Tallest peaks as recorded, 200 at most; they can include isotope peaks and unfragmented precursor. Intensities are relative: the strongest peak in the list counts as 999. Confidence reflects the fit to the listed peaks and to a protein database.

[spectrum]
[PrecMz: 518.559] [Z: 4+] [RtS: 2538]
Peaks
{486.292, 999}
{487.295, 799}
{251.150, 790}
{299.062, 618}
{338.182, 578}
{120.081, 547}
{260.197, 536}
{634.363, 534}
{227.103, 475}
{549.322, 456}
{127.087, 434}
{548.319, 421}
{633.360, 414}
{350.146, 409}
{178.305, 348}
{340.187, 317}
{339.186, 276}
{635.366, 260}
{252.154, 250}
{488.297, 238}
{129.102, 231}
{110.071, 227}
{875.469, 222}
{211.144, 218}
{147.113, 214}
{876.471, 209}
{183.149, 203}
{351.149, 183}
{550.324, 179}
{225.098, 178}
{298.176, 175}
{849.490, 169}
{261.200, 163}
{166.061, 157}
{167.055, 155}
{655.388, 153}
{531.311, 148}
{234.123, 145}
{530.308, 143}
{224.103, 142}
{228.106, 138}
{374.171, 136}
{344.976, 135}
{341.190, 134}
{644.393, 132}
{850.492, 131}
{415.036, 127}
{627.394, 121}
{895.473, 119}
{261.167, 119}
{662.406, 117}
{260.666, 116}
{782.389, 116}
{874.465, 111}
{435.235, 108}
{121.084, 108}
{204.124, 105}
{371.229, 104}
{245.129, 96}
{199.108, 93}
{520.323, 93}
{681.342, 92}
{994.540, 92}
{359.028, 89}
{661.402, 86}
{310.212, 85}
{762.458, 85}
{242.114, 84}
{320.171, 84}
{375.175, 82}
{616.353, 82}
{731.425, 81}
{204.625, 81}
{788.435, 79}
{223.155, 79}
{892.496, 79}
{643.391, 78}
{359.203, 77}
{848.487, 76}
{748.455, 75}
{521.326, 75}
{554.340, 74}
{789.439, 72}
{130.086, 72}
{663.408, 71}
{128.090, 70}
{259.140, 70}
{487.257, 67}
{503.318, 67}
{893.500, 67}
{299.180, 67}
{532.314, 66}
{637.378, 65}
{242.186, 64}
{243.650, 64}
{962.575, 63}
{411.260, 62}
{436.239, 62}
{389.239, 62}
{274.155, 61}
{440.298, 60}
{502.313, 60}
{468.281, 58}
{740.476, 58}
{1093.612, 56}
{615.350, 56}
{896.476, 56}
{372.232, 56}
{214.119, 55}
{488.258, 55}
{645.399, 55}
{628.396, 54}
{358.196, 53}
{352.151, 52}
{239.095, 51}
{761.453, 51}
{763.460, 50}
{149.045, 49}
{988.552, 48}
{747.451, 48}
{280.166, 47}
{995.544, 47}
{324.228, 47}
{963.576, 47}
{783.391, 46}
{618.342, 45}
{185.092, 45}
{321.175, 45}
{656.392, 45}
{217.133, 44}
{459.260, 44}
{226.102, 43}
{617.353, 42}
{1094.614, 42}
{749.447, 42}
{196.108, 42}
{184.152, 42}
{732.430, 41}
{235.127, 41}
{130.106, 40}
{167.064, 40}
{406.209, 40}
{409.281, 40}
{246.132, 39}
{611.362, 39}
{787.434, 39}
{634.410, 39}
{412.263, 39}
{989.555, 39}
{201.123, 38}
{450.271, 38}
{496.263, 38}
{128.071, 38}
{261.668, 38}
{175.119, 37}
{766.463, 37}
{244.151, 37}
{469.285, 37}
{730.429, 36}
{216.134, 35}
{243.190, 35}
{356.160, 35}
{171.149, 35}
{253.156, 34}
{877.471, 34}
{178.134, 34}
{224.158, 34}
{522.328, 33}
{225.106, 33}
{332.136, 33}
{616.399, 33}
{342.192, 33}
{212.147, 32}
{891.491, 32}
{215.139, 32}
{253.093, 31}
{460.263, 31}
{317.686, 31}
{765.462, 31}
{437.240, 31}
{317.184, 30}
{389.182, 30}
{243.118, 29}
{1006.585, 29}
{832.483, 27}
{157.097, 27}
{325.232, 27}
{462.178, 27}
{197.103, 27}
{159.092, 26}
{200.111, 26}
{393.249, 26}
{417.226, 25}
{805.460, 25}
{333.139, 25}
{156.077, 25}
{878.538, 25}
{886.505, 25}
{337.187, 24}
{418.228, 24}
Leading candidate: RGIINTIPLVVLTGQHPSR
Chance of being right: 0.90
Chemical formula: C92H159N29O25 | Calculated monoisotopic mass: 2070.2062 Da | Matched intensity: 8% | Bonds covered: 11 of 18 | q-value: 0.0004 | Neutral mass: 2070.207 Da
Fragment ions: 110.07 -> H immonium, 175.12 -> y1, 197.10 -> b2-NH3, 341.19 -> y3-H2O, 342.19 -> y3-H2O 13C, 359.20 -> y3, 440.30 -> b4, 496.26 -> y4, 554.34 -> b5, 627.39 -> a6, 628.40 -> a6 13C, 637.38 -> b6-H2O, 655.39 -> b6, 656.39 -> b6 13C, 681.34 -> y6, 782.39 -> y7, 783.39 -> y7 13C, 895.47 -> y8, 896.48 -> y8 13C, 994.54 -> y9, 995.54 -> y9 13C, 1093.61 -> y10, 1094.61 -> y10 13C

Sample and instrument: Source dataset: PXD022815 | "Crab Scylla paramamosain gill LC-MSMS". Sample: Scylla paramamosain. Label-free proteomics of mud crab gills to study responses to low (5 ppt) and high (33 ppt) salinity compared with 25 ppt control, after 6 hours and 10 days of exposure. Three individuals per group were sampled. The digest was prepared with trypsin. Fragmentation by HCD; spectra measured on Orbitrap Fusion Lumos.